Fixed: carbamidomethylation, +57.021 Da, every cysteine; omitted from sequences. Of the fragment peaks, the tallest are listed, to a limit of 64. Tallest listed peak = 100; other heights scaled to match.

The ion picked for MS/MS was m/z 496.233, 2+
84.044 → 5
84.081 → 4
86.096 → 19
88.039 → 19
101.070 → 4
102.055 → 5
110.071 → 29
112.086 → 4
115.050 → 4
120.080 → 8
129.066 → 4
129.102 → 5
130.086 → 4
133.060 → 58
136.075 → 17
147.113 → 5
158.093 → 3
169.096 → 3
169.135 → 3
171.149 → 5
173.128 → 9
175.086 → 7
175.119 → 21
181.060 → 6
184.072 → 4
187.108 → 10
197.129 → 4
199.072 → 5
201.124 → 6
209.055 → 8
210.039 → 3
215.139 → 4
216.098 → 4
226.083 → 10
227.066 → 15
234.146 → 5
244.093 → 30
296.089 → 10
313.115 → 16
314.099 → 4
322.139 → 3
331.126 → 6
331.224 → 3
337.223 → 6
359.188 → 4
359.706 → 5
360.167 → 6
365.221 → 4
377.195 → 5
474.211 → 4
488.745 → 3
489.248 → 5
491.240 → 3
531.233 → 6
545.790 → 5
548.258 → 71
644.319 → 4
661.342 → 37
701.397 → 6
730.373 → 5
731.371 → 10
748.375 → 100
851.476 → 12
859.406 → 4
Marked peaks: 84.04 Imm-Q-NH3, 86.10 Imm-L/I, 88.04 a1, 101.07 Imm-Q, 112.09 Imm-R-NH3, 158.09 y1-NH3, 173.13 int SL-CO, 175.12 y1, 201.12 int SL, 216.10 a2, 226.08 b2-H2O, 227.07 b2-NH3, 244.09 b2, 313.12 b3-H2O, 314.10 b3-NH3, 331.13 b3, 360.17 y2-NH3, 377.20 y2, 474.21 y3-NH3, 491.24 y3, 531.23 y4-NH3, 548.26 y4, 644.32 y5-NH3, 661.34 y5, 748.38 y6, 859.41 y7-NH3
Putative peptide: DQSLGNW[Oxidation]R, probability 90%
Modifications: oxidation on W7
Formula: C41H62N14O15
Calculated mass: 990.4519 Da
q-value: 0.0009
Organism: Homo sapiens
Order not fixed by the main ion series: D1-Q2

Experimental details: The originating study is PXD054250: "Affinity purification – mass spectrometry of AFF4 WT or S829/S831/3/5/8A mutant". Organism(s): Homo sapiens. Recorded for this sample: strain: HEK293T; material: cells; treatment: insulin; dose: 100 nM; time: 30 min; extract: anti-FLAG immunoprecipitation. The peptides result from digestion with trypsin. Spectra from Orbitrap Fusion Lumos. These are deconvoluted peaks, so an ion of higher charge, the precursor included, can appear at its 1+ m/z.